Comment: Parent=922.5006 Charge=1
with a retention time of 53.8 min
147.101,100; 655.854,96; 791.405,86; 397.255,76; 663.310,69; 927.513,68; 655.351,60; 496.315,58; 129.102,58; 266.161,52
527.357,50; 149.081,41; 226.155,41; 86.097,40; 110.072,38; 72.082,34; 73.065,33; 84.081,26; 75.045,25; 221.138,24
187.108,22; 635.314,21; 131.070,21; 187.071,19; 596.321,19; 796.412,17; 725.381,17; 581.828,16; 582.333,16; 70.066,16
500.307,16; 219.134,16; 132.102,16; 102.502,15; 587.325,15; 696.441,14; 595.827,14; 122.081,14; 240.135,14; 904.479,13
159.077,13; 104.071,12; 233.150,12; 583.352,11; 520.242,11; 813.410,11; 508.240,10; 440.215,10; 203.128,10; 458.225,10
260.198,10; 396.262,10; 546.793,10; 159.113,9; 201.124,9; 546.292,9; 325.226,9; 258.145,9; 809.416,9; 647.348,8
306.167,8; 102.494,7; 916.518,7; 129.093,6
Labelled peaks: 72.082 -> V immonium; 84.081 -> K-NH3 immonium; 86.097 -> L/I immonium; 110.072 -> H immonium; 132.102 -> y1; 260.198 -> y2; 397.255 -> y3; 508.240 -> b5-H2O; 583.352 -> y5; 635.314 -> a6; 663.310 -> b6; 696.441 -> y6; 791.405 -> b7; 904.479 -> precursor-H2O
Assignment: (-17.03)-QDISVHKL (99%)
Elemental formula: C41H67N11O13
Precursor mass error: +1.5 ppm
Share of listed intensity explained: 28%
Backbone bonds with an ion: 5 of 7
Species: Homo sapiens
Measured neutral mass: 921.493 Da
Stretches of unproven order: Q1-D2, S4-V5

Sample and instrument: Sample species: Homo sapiens. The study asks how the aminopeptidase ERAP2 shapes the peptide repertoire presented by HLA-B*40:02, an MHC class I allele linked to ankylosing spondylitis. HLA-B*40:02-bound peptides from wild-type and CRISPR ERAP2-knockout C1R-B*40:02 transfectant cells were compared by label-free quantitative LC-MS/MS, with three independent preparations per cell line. Recorded for this sample: strain: HMy2.C1R transfected with HLA-B*40:02; material: B lymphoblastoid cells; extract: HLA class I-bound peptides (W6/32 immunoaffinity, acid elution). Was there a digestion step? No, the peptides were measured without protease treatment. Instrument = Q Exactive; fragmentation = HCD.